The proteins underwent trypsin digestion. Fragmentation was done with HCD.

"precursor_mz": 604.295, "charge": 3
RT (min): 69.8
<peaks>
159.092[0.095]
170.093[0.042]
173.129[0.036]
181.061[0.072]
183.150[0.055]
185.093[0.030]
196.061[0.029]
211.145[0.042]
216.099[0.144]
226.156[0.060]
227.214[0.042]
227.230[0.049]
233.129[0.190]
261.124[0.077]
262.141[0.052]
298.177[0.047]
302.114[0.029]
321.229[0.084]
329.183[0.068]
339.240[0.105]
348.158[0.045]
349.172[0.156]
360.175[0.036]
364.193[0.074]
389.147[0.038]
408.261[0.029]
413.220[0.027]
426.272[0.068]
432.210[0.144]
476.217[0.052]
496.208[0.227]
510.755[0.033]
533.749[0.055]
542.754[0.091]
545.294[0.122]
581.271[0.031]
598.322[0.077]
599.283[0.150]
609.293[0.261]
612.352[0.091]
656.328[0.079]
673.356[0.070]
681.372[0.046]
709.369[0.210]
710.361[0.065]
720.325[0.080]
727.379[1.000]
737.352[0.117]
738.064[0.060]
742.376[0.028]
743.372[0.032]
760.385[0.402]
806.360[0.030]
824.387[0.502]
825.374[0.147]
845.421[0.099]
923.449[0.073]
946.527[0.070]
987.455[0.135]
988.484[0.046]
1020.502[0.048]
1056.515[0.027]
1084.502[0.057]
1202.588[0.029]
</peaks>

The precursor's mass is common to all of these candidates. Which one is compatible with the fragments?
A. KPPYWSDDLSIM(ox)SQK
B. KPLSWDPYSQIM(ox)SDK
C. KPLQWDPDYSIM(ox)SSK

Choice B, KPLSWDPYSQIM(ox)SDK.

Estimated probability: 0.99
Peak annotations: 159.092 immonium W; 183.150 internal PL-CO; 211.145 internal PL; 216.099 internal SQ; 226.156 b2; 233.129 internal PY-CO; 261.124 internal PY; 262.141 y2; 298.177 internal PLS; 302.114 internal WD; 321.229 b3-H2O; 329.183 internal SQI; 339.240 b3; 348.158 internal PYS; 349.172 y3; 360.175 y6-H2O(2+); 364.193 b6(2+); 389.147 internal SWD; 408.261 b4-H2O; 426.272 b4; 432.210 y4-CH4SO; 476.217 internal PYSQ; 496.208 y4; 510.755 y9-CH4SO(2+); 533.749 y9-H2O(2+); 542.754 y9(2+); 545.294 y5-CH4SO; 599.283 internal PLSWD; 609.293 y5; 612.352 b5; 673.356 y6-CH4SO; 709.369 b6-H2O; 720.325 y6-NH3; 727.379 b6; 737.352 y6; 760.385 y7-CH4SO; 824.387 y7; 923.449 y8-CH4SO; 987.455 y8; 1020.502 y9-CH4SO; 1056.515 b9-H2O; 1084.502 y9; 1202.588 b10